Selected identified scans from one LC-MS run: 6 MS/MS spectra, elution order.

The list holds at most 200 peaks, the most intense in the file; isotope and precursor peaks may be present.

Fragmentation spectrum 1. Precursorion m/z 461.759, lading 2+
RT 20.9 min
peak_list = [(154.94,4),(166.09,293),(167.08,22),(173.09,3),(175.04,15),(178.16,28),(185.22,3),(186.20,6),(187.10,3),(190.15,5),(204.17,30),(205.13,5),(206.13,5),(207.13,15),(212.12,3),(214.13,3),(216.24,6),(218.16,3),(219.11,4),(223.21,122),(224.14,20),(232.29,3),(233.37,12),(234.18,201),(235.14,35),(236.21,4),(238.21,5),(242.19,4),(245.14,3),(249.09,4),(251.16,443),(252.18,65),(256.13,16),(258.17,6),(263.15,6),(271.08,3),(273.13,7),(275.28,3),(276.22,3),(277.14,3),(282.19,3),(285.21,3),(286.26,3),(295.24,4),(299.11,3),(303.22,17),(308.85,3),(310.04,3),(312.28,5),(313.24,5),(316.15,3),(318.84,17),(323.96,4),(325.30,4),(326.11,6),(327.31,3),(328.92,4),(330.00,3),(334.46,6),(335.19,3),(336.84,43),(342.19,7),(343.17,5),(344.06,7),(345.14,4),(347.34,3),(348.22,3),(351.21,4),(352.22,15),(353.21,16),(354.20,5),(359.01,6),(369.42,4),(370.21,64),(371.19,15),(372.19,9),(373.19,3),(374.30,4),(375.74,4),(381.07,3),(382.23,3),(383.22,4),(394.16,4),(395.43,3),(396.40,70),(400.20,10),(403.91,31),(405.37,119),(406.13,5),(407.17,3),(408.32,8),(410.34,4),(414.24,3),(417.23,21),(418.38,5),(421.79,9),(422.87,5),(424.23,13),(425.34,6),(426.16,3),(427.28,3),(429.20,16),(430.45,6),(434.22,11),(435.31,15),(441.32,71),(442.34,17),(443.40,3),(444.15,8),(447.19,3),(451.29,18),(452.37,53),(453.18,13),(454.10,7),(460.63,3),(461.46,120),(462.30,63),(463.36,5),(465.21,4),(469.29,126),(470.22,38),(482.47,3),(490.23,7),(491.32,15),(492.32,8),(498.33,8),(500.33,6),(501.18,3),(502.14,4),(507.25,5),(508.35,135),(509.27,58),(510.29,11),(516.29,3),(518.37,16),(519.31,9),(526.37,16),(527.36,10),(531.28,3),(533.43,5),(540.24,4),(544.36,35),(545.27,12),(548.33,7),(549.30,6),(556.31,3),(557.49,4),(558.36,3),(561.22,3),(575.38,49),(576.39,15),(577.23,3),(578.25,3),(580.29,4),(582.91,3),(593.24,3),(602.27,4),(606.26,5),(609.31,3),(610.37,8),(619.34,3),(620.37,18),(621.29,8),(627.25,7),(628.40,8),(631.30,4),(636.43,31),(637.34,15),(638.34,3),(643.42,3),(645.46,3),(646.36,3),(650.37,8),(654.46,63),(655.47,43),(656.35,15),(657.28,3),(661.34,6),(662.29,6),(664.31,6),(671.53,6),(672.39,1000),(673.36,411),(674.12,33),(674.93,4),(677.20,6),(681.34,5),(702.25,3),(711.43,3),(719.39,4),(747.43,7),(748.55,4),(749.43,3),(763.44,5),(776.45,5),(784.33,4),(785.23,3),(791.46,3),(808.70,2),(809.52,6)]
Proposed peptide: IHPGTNVGK
P(correct): 99%
Calculated mass: 921.5032 Da
Matched intensity: 51%
Observed mass: 921.503 Da
Fragment annotation: 204.17 (y(2)), 223.21 (a(2)), 234.18 (b(2)-NH3), 251.16 (b(2)), 336.84 (y(7)²⁺), 405.37 (b(4) or y(8)²⁺), 417.23 (y(4)), 418.38 (y(4) isotope), 575.38 (y(6)), 576.39 (y(6) isotope), 654.46 (y(7)-H2O), 672.39 (y(7)), 673.36 (y(7) isotope)

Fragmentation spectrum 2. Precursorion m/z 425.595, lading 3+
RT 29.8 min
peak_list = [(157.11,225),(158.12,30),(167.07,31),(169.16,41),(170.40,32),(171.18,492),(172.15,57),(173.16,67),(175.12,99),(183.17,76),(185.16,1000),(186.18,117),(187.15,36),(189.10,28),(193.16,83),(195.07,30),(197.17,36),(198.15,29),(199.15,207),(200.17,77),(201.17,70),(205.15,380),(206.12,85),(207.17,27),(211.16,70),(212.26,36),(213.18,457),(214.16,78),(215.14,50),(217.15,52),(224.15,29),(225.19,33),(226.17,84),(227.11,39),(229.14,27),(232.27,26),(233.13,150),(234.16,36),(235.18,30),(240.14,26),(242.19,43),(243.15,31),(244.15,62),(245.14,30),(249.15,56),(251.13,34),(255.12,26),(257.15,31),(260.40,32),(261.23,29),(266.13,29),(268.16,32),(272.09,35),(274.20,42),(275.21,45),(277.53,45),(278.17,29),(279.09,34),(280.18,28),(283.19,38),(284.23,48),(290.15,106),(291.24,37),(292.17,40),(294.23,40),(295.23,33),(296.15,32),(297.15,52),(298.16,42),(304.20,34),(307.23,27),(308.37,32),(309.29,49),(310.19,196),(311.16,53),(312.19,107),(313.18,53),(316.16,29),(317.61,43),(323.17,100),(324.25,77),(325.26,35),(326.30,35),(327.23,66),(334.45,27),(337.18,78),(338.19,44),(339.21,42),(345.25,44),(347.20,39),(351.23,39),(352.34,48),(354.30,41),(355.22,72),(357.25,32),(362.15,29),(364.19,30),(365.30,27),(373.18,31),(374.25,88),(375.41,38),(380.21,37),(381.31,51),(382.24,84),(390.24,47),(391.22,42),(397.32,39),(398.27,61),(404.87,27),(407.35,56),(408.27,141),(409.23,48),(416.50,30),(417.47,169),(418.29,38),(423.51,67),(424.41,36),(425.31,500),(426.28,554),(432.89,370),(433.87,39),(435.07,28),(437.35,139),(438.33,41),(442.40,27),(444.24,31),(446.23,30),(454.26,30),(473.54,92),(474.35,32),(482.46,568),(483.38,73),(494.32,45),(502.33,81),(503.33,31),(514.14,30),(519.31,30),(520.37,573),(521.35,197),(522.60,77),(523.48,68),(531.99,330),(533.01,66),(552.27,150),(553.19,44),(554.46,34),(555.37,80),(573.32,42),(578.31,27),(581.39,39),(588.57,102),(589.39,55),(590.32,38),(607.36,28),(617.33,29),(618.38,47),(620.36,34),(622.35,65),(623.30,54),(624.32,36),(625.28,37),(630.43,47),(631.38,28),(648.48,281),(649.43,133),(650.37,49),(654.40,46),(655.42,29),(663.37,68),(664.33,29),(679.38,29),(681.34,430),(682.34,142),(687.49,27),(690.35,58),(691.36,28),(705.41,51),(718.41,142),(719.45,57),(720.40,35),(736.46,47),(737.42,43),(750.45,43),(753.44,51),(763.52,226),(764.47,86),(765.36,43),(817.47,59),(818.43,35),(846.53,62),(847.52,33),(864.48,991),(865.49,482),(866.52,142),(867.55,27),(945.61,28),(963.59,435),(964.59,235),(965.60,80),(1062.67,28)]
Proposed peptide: VLVVTDKPLYK
P(correct): 99%
Calculated mass: 1273.7646 Da
Matched intensity: 38%
Observed mass: 1273.763 Da
Fragment annotation: 185.16 (a(2)), 213.18 (b(2)), 310.19 (y(2)), 312.19 (b(3)), 382.24 (y(6)²⁺), 432.89 (y(7)²⁺), 482.46 (y(8)²⁺), 502.33 (y(4)-H2O), 520.37 (y(4)), 521.35 (y(4) isotope), 531.99 (y(9)²⁺), 588.57 (y(10)²⁺), 648.48 (y(5)), 649.43 (y(5) isotope), 763.52 (y(6)), 764.47 (y(6) isotope), 864.48 (y(7)), 865.49 (y(7) isotope), 963.59 (y(8)), 964.59 (y(8) isotope), 1062.67 (y(9))

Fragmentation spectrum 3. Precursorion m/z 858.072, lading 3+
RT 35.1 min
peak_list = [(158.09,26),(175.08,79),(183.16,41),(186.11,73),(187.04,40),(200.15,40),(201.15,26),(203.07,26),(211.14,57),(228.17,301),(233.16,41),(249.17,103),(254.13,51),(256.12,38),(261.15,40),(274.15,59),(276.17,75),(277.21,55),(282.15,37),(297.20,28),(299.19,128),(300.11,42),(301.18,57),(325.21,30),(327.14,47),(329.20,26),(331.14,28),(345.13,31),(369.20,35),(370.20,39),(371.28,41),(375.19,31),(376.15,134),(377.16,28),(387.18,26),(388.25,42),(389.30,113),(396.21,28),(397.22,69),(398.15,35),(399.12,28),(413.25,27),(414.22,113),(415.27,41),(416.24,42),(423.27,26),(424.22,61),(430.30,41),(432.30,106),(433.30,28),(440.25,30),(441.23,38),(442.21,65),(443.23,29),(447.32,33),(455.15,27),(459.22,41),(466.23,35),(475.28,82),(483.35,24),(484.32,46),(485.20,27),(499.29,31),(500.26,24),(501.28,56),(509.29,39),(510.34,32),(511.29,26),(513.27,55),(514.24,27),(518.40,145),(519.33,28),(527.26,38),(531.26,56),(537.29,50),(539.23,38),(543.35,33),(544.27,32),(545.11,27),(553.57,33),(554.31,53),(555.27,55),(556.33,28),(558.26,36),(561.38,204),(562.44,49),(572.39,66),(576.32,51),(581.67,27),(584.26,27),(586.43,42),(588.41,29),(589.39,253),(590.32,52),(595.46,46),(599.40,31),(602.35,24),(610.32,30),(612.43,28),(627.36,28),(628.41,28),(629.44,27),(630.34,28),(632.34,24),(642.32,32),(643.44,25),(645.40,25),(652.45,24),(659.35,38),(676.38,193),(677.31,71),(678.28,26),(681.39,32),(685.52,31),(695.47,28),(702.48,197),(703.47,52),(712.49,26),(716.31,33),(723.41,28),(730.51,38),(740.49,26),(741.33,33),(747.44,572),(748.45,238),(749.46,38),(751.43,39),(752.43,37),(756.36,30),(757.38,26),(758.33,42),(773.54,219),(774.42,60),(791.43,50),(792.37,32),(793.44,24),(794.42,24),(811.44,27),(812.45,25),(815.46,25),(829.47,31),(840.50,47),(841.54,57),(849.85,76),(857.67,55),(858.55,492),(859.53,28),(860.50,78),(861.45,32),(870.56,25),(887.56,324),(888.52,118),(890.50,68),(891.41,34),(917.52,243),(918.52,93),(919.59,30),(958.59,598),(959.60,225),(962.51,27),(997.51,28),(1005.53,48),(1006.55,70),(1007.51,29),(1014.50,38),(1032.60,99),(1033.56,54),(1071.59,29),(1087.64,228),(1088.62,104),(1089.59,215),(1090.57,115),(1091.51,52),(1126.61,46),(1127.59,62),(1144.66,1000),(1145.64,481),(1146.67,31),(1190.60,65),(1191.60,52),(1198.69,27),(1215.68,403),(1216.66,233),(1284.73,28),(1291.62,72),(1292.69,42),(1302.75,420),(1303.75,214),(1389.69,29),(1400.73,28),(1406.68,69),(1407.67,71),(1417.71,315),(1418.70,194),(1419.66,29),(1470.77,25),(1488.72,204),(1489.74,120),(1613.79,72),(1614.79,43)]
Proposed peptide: LYPYDVTTNVDTTGDGIADEGSLR
P(correct): 99%
Calculated mass: 2571.1977 Da
Matched intensity: 21%
Observed mass: 2571.194 Da
Fragment annotation: 249.17 (a(2)), 414.22 (y(4)-H2O), 432.30 (y(4)), 433.30 (y(4) isotope), 537.29 (b(4)), 561.38 (y(5)), 562.44 (y(5) isotope), 652.45 (b(5)), 676.38 (y(6)), 677.31 (y(6) isotope), 747.44 (y(7)), 748.45 (y(7) isotope), 751.43 (b(6)), 860.50 (y(8)), 861.45 (y(8) isotope), 917.52 (y(9)), 918.52 (y(9) isotope), 1032.60 (y(10)), 1033.56 (y(10) isotope), 1089.59 (y(11)), 1090.57 (y(11) isotope), 1291.62 (y(13)), 1292.69 (y(13) isotope), 1406.68 (y(14)), 1407.67 (y(14) isotope), 1488.72 (y(15)-NH3), 1489.74 (y(15)-NH3 isotope)

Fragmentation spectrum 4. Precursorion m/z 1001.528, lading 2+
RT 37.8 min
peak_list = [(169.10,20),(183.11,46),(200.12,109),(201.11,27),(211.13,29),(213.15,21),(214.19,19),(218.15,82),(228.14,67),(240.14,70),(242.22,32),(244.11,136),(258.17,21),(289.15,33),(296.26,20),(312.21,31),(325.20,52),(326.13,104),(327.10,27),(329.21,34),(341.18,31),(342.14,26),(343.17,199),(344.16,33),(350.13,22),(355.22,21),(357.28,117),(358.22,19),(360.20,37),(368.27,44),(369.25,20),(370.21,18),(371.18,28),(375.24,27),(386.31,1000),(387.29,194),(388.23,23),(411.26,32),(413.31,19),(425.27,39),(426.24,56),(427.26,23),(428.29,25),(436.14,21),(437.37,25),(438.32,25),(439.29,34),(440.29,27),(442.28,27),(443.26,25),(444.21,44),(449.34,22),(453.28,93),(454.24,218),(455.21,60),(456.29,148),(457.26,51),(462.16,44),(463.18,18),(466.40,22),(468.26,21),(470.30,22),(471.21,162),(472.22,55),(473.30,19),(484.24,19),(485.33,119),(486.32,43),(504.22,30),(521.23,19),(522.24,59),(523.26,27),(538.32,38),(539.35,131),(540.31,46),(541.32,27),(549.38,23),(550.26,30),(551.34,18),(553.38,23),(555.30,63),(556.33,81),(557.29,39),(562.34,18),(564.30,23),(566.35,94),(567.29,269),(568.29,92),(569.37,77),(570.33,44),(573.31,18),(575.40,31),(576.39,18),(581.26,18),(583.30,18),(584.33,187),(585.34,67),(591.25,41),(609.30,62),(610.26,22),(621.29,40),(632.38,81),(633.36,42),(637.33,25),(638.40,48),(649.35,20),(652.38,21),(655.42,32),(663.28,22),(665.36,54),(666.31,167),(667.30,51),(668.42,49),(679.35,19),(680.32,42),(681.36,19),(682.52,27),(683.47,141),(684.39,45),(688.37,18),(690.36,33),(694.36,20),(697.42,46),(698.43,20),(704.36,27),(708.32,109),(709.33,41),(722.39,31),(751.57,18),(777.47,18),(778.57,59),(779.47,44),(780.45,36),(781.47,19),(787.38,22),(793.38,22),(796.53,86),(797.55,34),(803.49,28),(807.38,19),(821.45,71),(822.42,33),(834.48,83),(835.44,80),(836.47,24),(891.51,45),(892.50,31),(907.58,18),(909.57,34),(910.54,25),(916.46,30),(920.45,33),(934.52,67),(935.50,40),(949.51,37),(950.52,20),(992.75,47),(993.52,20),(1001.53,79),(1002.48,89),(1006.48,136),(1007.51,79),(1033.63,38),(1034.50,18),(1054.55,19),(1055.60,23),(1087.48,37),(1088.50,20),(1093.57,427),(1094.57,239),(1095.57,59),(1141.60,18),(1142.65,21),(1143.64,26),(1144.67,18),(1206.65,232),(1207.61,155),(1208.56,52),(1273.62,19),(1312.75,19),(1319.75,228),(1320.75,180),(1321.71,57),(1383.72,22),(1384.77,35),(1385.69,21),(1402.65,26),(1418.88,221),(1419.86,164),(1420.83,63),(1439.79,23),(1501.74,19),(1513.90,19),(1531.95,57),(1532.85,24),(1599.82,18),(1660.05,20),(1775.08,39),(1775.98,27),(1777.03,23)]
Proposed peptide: QVDQIVLISGDSDFVPAAK
P(correct): 99%
Calculated mass: 2001.0419 Da
Matched intensity: 57%
Observed mass: 2001.041 Da
Fragment annotation: 200.12 (a(2) or y(2)-H2O), 211.13 (b(2)-NH3), 218.15 (y(2)), 228.14 (b(2)), 289.15 (y(3)), 325.20 (b(3)-H2O), 326.13 (b(3)-NH3), 343.17 (b(3)), 368.27 (y(4)-H2O), 386.31 (y(4)), 387.29 (y(4) isotope), 453.28 (b(4)-H2O), 454.24 (b(4)-NH3), 455.21 (b(4)-NH3 isotope), 471.21 (b(4)), 472.22 (b(4) isotope), 485.33 (y(5)), 486.32 (y(5) isotope), 556.33 (a(5)), 566.35 (b(5)-H2O), 567.29 (b(5)-NH3), 568.29 (b(5)-NH3 isotope), 584.33 (b(5)), 585.34 (b(5) isotope), 632.38 (y(6)), 633.36 (y(6) isotope), 655.42 (a(6)), 665.36 (b(6)-H2O), 666.31 (b(6)-NH3), 667.30 (b(6)-NH3 isotope), 683.47 (b(6)), 684.39 (b(6) isotope), 778.57 (b(7)-H2O), 796.53 (b(7)), 797.55 (b(7) isotope), 834.48 (y(8)), 891.51 (b(8)-H2O), 909.57 (b(8)), 910.54 (b(8) isotope), 949.51 (y(9)), 950.52 (y(9) isotope), 1006.48 (y(10)), 1007.51 (y(10) isotope), 1093.57 (y(11)), 1094.57 (y(11) isotope), 1206.65 (y(12)), 1207.61 (y(12) isotope), 1319.75 (y(13)), 1320.75 (y(13) isotope), 1418.88 (y(14)), 1419.86 (y(14) isotope), 1531.95 (y(15)), 1532.85 (y(15) isotope)

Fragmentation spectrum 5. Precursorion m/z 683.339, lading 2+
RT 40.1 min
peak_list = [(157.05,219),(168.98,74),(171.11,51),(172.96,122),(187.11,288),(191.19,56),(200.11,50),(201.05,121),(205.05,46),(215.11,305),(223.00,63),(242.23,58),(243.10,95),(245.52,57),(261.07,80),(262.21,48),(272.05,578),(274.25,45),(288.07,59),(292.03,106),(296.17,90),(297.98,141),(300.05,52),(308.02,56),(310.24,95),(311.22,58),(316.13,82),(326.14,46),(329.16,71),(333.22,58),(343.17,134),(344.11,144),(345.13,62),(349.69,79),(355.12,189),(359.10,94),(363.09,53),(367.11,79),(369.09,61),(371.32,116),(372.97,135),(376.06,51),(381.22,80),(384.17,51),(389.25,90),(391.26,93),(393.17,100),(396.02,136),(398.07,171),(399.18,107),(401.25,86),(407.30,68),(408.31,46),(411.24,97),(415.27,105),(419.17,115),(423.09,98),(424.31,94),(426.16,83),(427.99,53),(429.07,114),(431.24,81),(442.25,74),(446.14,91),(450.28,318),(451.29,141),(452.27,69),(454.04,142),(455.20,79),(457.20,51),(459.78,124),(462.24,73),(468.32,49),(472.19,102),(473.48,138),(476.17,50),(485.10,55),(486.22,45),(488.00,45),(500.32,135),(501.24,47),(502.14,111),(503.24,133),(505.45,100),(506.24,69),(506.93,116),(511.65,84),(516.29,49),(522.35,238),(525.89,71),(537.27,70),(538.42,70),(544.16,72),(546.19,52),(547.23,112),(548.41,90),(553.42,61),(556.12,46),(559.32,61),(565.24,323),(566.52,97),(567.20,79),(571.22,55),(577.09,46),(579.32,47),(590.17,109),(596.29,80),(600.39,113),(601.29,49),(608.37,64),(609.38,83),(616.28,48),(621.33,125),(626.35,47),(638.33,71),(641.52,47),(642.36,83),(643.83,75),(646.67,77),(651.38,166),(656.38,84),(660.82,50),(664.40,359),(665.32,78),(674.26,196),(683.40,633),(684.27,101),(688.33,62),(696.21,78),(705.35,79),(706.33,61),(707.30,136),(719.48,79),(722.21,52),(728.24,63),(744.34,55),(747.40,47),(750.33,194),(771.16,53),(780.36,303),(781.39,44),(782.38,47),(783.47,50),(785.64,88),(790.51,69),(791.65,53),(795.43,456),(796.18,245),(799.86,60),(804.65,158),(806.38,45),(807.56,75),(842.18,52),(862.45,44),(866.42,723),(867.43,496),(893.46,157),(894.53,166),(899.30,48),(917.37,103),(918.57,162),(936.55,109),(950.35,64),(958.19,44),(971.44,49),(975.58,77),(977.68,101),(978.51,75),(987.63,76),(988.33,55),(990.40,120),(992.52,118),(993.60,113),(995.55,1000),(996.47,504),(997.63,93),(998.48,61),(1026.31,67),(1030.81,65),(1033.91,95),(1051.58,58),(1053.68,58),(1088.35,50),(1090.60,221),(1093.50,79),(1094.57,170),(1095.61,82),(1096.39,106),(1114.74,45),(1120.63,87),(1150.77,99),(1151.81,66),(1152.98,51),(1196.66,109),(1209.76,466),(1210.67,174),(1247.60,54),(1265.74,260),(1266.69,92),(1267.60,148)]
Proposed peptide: GVDVEAMVDGFVK
P(correct): 99%
Calculated mass: 1364.6646 Da
Matched intensity: 28%
Observed mass: 1364.663 Da
Fragment annotation: 157.05 (b(2)), 272.05 (b(3)), 343.17 (a(4)), 371.32 (b(4)), 393.17 (y(3)), 450.28 (y(4)), 500.32 (b(5)), 501.24 (b(5) isotope), 565.24 (y(5)), 571.22 (b(6)), 664.40 (y(6)), 665.32 (y(6) isotope), 783.47 (b(8)-H2O), 795.43 (y(7)), 866.42 (y(8)), 867.43 (y(8) isotope), 995.55 (y(9)), 996.47 (y(9) isotope), 1094.57 (y(10)), 1095.61 (y(10) isotope), 1209.76 (y(11)), 1210.67 (y(11) isotope)

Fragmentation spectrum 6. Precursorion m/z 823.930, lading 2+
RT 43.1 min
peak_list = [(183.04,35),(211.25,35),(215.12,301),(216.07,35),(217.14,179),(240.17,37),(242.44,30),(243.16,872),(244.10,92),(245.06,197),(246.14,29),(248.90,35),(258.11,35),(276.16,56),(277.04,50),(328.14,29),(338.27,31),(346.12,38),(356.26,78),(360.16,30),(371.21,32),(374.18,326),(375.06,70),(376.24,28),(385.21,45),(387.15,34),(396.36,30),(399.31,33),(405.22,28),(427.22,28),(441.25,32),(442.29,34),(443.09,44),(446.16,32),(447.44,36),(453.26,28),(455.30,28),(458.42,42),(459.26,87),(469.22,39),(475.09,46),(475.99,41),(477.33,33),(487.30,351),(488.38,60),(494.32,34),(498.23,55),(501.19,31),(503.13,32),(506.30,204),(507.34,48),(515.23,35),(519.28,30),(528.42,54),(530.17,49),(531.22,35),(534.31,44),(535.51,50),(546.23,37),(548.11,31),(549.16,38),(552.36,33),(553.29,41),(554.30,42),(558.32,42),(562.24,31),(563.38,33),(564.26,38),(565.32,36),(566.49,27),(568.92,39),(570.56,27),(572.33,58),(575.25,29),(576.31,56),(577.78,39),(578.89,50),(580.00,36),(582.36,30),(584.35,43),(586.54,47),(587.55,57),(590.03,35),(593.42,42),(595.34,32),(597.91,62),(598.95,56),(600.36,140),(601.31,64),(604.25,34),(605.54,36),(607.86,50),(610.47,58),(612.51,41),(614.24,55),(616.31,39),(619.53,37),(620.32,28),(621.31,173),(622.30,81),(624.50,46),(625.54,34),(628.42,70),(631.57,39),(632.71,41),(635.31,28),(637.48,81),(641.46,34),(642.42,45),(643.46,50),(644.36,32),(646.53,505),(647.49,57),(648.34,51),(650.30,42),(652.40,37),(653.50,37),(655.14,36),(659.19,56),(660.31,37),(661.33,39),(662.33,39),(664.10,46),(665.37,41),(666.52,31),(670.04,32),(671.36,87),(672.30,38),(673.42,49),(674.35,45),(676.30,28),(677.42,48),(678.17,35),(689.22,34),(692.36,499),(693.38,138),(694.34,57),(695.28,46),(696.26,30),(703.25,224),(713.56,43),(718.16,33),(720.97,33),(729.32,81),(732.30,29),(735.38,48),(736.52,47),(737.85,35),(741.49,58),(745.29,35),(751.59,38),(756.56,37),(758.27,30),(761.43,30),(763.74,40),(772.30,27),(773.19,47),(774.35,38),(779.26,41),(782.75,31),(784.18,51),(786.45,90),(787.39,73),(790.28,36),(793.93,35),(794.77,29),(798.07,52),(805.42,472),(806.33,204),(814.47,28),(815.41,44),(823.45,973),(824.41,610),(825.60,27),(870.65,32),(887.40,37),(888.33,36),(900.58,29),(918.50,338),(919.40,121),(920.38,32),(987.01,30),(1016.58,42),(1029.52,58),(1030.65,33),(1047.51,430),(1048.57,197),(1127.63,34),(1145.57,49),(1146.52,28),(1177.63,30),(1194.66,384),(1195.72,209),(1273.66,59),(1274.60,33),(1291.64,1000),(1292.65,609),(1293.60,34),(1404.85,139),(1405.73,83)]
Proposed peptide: LELPFELIADTEEK
P(correct): 99%
Calculated mass: 1645.8451 Da
Matched intensity: 47%
Observed mass: 1645.845 Da
Fragment annotation: 215.12 (a(2)), 243.16 (b(2)), 276.16 (y(2)), 338.27 (b(3)-H2O), 356.26 (b(3)), 405.22 (y(3)), 453.26 (b(4)), 506.30 (y(4)), 507.34 (y(4) isotope), 572.33 (a(5)), 582.36 (b(5)-H2O), 600.36 (b(5)), 601.31 (b(5) isotope), 621.31 (y(5)), 622.30 (y(5) isotope), 637.48 (y(11)-H2O²⁺), 646.53 (y(11)²⁺), 692.36 (y(6)), 693.38 (y(6) isotope), 703.25 (y(12)²⁺), 729.32 (b(6)), 805.42 (y(7)), 806.33 (y(7) isotope), 918.50 (y(8)), 919.40 (y(8) isotope), 1029.52 (y(9)-H2O), 1030.65 (y(9)-H2O isotope), 1047.51 (y(9)), 1048.57 (y(9) isotope), 1177.63 (y(10)-NH3), 1194.66 (y(10)), 1195.72 (y(10) isotope), 1273.66 (y(11)-H2O), 1291.64 (y(11)), 1292.65 (y(11) isotope), 1404.85 (y(12)), 1405.73 (y(12) isotope)

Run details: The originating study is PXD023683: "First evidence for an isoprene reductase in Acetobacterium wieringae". Sample details: organism: enrichment culture (Acetobacterium wieringae and Comamonas sp.); material: cells; medium: H2/bicarbonate minimal medium; treatment: no isoprene; time: 10 days. Protease: trypsin. The measurements used Orbitrap Fusion Lumos as the mass spectrometer and HCD for fragmentation. Fragment m/z values are accurate only to about 0.5.